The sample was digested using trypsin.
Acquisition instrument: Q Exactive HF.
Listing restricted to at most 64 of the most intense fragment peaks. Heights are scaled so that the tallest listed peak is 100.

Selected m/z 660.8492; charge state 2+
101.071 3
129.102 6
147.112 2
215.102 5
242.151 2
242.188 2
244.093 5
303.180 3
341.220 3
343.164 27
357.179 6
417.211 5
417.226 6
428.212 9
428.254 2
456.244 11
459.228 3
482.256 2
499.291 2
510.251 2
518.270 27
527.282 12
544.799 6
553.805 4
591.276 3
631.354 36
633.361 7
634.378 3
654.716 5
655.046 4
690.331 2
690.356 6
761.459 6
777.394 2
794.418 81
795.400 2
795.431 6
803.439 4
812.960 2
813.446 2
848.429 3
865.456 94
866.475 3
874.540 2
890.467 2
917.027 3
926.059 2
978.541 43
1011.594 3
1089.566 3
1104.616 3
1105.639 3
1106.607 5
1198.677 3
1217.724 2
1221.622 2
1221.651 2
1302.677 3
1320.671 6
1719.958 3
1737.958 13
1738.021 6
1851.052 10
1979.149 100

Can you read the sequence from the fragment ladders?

The 2+ precursor at m/z 660.8492 corresponds to a neutral mass of 1319.684 Da.

y-ion series, C-terminus onward, starting at 19.018 (water plus a proton):
y2 303.180: +284.162 = a gap that may be Q + R (this step gives no order)
y3 417.226: +114.046 = N
y4 518.270: +101.044 = T
y5 631.354: +113.084 = L/I
y6 794.418: +163.064 = Y
y7 865.456: +71.038 = A
y8 978.541: +113.085 = L/I
y9 1106.607: +128.066 = Q
y10 1221.622: +115.015 = D
From the final y ion to the full peptide (MH+): 99.07 = V

From a start of one proton (1.007), the b ions read from the N-terminal end:
b2 215.102: +214.095 = a gap that may be D + V (this step gives no order)
b3 343.164: +128.062 = Q
b4 456.244: +113.080 = L/I
b5 527.282: +71.038 = A
b6 690.356: +163.074 = Y
b7 803.439: +113.083 = L/I

These steps get as far as VDQLAYLTN[gap 284.162], leaving the gaps open. Each L may be isoleucine.

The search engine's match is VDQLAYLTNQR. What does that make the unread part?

- QR: calculated 284.160, observed 284.162
Calculated mass 1319.683 Da; observed 1319.684 Da.

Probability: 99%
Interpreted peaks: 101.071 [imm(Q)] | 215.102 [b2] | 242.151 [int. QL] | 244.093 [int. DQ] | 303.180 [y2] | 343.164 [b3] | 357.179 [int. DQL] | 417.226 [y3] | 428.254 [a4] | 456.244 [b4] | 499.291 [a5] | 510.251 [b5-NH3] | 518.270 [y4] | 527.282 [b5] | 544.799 [y9-H2O^2+] | 553.805 [y9^2+] | 631.354 [y5] | 690.356 [b6] | 777.394 [y6-NH3] | 794.418 [y6] | 803.439 [b7] | 848.429 [y7-NH3] | 865.456 [y7] | 978.541 [y8] | 1089.566 [y9-NH3] | 1106.607 [y9] | 1221.622 [y10]